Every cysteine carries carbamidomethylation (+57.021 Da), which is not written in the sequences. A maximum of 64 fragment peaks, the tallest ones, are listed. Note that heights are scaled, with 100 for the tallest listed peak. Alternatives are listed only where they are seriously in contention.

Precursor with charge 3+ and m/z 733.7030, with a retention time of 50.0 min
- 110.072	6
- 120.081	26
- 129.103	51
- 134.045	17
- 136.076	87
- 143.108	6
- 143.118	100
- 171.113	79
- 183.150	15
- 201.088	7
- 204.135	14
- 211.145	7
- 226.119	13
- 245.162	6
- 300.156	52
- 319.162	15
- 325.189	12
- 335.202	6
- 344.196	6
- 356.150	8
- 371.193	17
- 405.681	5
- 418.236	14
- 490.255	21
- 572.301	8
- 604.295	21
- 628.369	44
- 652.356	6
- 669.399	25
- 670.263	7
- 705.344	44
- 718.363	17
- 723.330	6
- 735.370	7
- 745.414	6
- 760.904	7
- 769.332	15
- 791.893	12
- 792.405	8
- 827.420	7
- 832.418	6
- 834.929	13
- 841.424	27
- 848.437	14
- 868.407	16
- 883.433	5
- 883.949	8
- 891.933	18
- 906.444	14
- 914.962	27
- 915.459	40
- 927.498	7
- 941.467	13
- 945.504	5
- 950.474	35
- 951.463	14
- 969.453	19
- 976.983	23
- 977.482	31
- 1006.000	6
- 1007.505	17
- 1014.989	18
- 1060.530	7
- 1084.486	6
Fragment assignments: 120.081 [F immonium], 134.045 [y1+], 136.076 [Y immonium], 143.118 [a2+], 171.113 [b2+], 201.088 [internal EA], 300.156 [b3+], 344.196 [internal TNK], 371.193 [b4+], 490.255 [y4+], 604.295 [y5+], 705.344 [y6+], 832.418 [y15-H2O++], 841.424 [y15++], 868.407 [y7+], 906.444 [y16-NH3++], 914.962 [y16++], 915.459 [y16++ M+1], 941.467 [y17-H2O++], 950.474 [y17++], 969.453 [y8+], 976.983 [b18++], 977.482 [b18++ M+1], 1006.000 [y18-H2O++], 1014.989 [y18++], 1084.486 [y9+]
Rank 1: GLEAFGGLKLEDTYTNKDLD
Estimated probability: 0.99
Not ruled out: none
Calculated mass: 2198.0743 Da
Precursor error: +5.9 ppm
Backbone bonds with an ion: 12 of 19
From protein: Hydroxymethylglutaryl-CoA synthase, mitochondrial (HMGCS2, P54868)
Residues whose order the peaks leave open: G1-L2, G6-E11, K17-D18

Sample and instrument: Sampled organism(s): Homo sapiens. Acquired with HCD fragmentation.